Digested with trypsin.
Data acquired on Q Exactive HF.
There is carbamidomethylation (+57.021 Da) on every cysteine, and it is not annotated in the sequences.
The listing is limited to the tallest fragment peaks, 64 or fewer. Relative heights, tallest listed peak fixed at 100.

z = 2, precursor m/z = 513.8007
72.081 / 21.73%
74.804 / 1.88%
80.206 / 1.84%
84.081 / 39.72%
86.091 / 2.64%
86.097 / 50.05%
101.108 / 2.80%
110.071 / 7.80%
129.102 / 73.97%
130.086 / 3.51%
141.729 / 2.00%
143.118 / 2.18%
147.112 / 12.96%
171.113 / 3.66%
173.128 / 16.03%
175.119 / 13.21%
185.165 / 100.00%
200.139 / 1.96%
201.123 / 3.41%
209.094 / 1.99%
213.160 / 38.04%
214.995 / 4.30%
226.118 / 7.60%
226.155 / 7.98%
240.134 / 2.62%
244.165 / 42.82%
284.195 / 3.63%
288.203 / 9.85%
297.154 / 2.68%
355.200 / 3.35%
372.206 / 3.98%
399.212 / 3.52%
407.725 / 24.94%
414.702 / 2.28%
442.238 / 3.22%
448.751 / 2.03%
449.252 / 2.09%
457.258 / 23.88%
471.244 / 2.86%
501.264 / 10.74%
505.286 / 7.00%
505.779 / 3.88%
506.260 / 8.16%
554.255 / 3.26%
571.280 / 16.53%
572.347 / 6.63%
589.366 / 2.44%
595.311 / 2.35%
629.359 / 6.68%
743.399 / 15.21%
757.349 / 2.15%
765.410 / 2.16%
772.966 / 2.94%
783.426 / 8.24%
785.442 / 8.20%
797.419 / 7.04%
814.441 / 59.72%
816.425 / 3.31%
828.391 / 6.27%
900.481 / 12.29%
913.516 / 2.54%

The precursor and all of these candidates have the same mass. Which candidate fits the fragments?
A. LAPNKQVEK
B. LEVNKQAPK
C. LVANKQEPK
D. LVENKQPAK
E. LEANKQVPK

Choice C (LVANKQEPK).

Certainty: high, 99%
Fragment matches: 72.08 = Imm-V; 84.08 = Imm-K-NH3; 86.10 = Imm-L/I; 101.11 = Imm-K; 129.10 = y1-H2O; 130.09 = y1-NH3; 143.12 = internal VA-CO; 147.11 = y1; 171.11 = internal VA; 185.17 = a2; 213.16 = b2; 226.16 = y2-H2O; 244.17 = y2; 284.20 = b3; 355.20 = y3-H2O; 372.21 = y6++; 399.21 = y7-NH3++; 407.73 = y7++; 442.24 = internal ANKQ; 448.75 = y8-NH3++; 449.25 = y8-NH3++ M+1; 457.26 = y8++; 501.26 = y4; 505.29 = precursor-NH3++; 629.36 = y5; 743.40 = y6; 783.43 = b7; 797.42 = y7-NH3; 814.44 = y7; 913.52 = y8